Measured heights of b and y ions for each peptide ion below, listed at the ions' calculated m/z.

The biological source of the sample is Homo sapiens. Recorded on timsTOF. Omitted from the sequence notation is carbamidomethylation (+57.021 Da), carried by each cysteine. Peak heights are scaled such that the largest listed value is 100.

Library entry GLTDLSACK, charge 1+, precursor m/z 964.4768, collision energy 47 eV
378.181 100 y3+
465.213 92 y4+
578.297 18 y5+
693.324 100 y6+
794.371 86 y7+
818.371 76 b8+

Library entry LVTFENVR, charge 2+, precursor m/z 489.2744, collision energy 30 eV
314.207 14 b3+
388.230 34 y3+
517.273 28 y4+
664.341 29 y5+
765.389 100 y6+
864.457 16 y7+

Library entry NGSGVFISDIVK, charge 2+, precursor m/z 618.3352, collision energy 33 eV
415.194 100 b5+
474.292 86 y4+
561.324 56 y5+
674.408 63 y6+
821.477 62 y7+
920.545 51 y8+
977.567 10 y9+

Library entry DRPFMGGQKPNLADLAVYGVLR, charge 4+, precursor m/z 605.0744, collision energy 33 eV
444.293 50 y4+
445.203 23 b8++
607.356 51 y5+
614.798 66 b11++
706.425 100 y6+
764.372 44 b14++
777.462 76 y7+
889.398 18 b8+
1005.573 56 y9+
1017.493 17 b9+

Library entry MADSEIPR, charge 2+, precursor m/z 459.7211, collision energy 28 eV
318.112 40 b3+
385.256 43 y3+
514.298 100 y4+
601.330 62 y5+
716.357 62 y6+
787.394 48 y7+

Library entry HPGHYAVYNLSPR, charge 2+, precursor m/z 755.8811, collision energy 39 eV
235.119 99 b2+
272.172 52 y2+
359.204 77 y3+
586.331 61 y5+
592.263 46 b5+
749.394 100 y6+
919.500 31 y8+
1276.643 28 y11+
1373.696 33 y12+

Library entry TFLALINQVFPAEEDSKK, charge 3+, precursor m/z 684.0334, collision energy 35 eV
249.123 48 b2+
362.240 41 y3+
433.245 45 b4+
452.225 54 y8++
477.267 68 y4+
525.759 15 y9++
546.329 29 b5+
606.309 13 y5+
639.322 58 y11++
659.413 44 b6+
735.352 48 y6+
806.389 26 y7+
809.428 49 y14++
844.946 48 y15++
901.488 100 y16++
901.514 62 b8+
903.442 39 y8+
1000.583 47 b9+
1050.510 35 y9+
1149.579 35 y10+
1277.637 52 y11+
1391.680 15 y12+

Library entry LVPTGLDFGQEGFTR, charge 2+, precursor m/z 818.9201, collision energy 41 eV
276.167 69 y2+
423.235 30 y3+
468.282 46 b5+
480.257 44 y4+
581.366 39 b6+
609.299 41 y5+
696.393 18 b7+
737.358 20 y6+
794.379 100 y7+
941.448 40 y8+
1056.474 65 y9+
1169.559 14 y10+
1226.580 49 y11+
1327.628 21 y12+
1424.680 8 y13+

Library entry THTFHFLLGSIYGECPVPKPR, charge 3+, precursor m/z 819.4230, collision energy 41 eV
239.114 35 b2+
272.172 59 y2+
340.162 64 b3+
386.182 47 b6++
400.267 42 y3+
497.319 58 y4+
499.266 91 b8++
520.271 78 y9++
527.777 57 b9++
571.293 46 b10++
596.388 61 y5+
624.289 85 b5+
658.345 27 y11++
693.441 100 y6+
730.372 88 y13++
737.878 70 b13++
771.357 42 b6+
802.399 17 b14++
853.471 38 y7+
882.414 19 b15++
884.441 24 b7+
980.475 77 b17++
985.519 74 y17++
997.525 45 b8+
1039.535 35 y9+
1054.547 70 b9+
1109.578 7 y19++
1141.579 15 b10+
1202.599 27 y10+
1254.663 53 b11+
1315.683 18 y11+

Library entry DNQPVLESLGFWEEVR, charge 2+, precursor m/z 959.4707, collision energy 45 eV
230.077 67 b2+
274.187 9 y2+
358.136 58 b3+
403.230 69 y3+
532.273 56 y4+
554.257 59 b5+
718.352 43 y5+
796.384 20 b7+
922.442 80 y7+
996.500 58 b9+
1122.558 49 y9+
1364.684 100 y11+

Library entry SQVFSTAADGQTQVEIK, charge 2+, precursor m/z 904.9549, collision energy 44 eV
216.098 36 b2+
260.197 26 y2+
315.166 100 b3+
389.239 71 y3+
462.235 53 b4+
488.308 40 y4+
549.267 33 b5+
616.366 20 y5+
650.314 19 b6+
717.414 62 y6+
721.352 37 b7+
792.389 14 b8+
845.473 19 y7+
902.494 48 y8+
907.416 15 b9+
964.437 7 b10+
1017.521 36 y9+
1088.558 56 y10+
1092.496 6 b11+
1159.595 42 y11+
1193.543 9 b12+
1260.643 38 y12+
1347.675 48 y13+
1420.670 10 b14+
1494.743 10 y14+
1593.812 7 y15+
1662.797 4 b16+

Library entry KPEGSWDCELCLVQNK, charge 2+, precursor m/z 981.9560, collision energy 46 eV
389.214 46 y3+
488.283 70 y4+
499.251 69 b5+
601.367 66 y5+
685.330 100 b6+
761.397 85 y6+
874.482 38 y7+
1202.515 58 b10+